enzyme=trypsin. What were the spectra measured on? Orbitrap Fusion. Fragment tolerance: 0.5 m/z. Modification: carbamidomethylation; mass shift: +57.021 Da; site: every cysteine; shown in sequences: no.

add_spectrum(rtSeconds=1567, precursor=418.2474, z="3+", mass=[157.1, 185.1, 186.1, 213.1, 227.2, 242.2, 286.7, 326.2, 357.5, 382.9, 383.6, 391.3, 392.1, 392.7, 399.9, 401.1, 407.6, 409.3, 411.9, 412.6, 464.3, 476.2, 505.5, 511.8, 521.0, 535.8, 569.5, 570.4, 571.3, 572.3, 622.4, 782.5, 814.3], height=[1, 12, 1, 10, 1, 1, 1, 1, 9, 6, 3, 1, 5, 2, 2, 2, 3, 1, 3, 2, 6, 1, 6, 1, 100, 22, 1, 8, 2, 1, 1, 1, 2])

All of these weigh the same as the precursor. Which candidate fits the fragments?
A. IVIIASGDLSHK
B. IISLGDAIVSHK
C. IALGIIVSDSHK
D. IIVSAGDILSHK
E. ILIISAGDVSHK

The answer is A. How many b and y ions match? 9 for A, 3 for B, 4 for C, 6 for D and 5 for E.

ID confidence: 99%
Ion assignments:
814.3 y8
407.6 y8++
464.3 y9++
521.0 y10++
570.4 y11++
213.1 b2
185.1 a2